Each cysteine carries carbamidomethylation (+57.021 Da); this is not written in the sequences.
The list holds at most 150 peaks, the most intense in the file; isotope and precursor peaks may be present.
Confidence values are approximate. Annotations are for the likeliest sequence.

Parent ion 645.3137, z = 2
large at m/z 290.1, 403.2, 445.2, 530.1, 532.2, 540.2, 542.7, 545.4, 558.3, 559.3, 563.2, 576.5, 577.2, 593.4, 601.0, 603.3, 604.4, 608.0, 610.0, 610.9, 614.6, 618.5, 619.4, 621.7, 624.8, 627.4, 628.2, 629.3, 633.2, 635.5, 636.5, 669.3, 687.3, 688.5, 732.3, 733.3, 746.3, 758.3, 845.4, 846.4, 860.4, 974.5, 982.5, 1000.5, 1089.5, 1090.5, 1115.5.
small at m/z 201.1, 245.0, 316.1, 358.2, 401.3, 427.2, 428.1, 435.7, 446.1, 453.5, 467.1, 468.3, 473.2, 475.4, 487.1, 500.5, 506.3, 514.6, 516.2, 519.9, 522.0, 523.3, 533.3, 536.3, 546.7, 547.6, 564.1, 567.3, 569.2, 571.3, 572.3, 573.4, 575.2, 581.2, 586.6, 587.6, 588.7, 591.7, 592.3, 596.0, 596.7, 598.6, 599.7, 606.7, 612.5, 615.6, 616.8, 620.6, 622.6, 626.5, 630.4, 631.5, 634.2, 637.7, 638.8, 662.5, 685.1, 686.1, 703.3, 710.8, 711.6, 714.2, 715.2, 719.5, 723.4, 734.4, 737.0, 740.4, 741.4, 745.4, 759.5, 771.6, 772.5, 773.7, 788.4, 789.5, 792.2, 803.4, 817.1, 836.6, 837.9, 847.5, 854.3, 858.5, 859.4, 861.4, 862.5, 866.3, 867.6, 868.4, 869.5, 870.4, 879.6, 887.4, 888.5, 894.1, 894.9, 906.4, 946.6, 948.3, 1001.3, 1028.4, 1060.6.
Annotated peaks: 290.1: y2, 403.2: y3, 532.2: y4, 603.3: y5, 732.3: y6, 845.4: y7, 974.5: y8, 1089.5: y9, 545.4: y9 2+, 201.1: b2, 316.1: b3, 445.2: b4, 558.3: b5, 687.3: b6, 758.3: b7, 887.4: b8, 1000.5: b9, 1115.5: b10, 427.2: b4-H2O, 540.2: b5-H2O, 669.3: b6-H2O, 740.4: b7-H2O, 869.5: b8-H2O, 982.5: b9-H2O, 636.5: p-H2O 2+, 446.1: b4 isotope, 533.3: y4 isotope, 559.3: b5 isotope, 604.4: y5 isotope, 733.3: y6 isotope, 759.5: b7 isotope, 846.4: y7 isotope, 870.4: b8-H2O isotope, 1001.3: b9 isotope, 1090.5: y9 isotope
Putative peptide: TVDEIEAELDR
How sure: confident
PTMs: none
Molecular formula: C53H88N14O23
Share of listed intensity explained: 47%
Backbone bonds with an ion: 9 of 10
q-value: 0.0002
Precursor neutral mass: 1288.613 Da
Residues the ladder does not order: T1-V2

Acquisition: Protease for the digest: trypsin. Fragmentation was done with CID. Fragments were measured at unit resolution, so match them within 0.5 m/z.